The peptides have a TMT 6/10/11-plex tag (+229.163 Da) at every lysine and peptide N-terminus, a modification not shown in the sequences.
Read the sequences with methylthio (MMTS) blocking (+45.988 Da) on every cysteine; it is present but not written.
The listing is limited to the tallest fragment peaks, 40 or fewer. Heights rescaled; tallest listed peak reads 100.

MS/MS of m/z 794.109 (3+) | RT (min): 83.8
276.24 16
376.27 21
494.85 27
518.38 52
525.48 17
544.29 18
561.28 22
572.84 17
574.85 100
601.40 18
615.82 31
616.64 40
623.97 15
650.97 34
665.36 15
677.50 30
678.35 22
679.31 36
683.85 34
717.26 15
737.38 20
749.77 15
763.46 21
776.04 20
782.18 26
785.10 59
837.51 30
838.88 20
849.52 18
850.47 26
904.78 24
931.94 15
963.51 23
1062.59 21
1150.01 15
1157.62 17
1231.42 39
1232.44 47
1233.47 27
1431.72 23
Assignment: TFAVAIVGVGGVGSVTAEM[+15.9949]LTR
Confidence in the match: weak, 60%
Measured neutral mass: 2379.305 Da
Fragment ions: 276.24 y(2)+ | 494.85 b(8)++ | 544.29 b(9)++ | 601.40 b(11)++ | 650.97 b(12)++ | 665.36 y(5)+ | 679.31 b(13)++ | 763.46 b(15)-H2O++ | 837.51 y(7)+ | 849.52 b(17)-H2O++ | 1062.59 y(10)-H2O+ | 1431.72 y(15)-H2O+

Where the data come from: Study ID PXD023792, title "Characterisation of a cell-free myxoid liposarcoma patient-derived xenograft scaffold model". Taxonomy: Homo sapiens. The study builds a cell-free 3D model of myxoid liposarcoma by decellularising patient-derived xenograft tumours grown in nude mice. Mass spectrometry characterised the protein composition of the scaffolds (four replicates), which were then repopulated with sarcoma cells with or without FUS::DDIT3 expression and studied by RNA sequencing. Sample conditions: material: decellularised tumour scaffold; clinical group: myxoid liposarcoma. The sample was digested using trypsin. Instrument: Orbitrap Fusion (fragmentation by CID). Fragment tolerance: 0.5 m/z.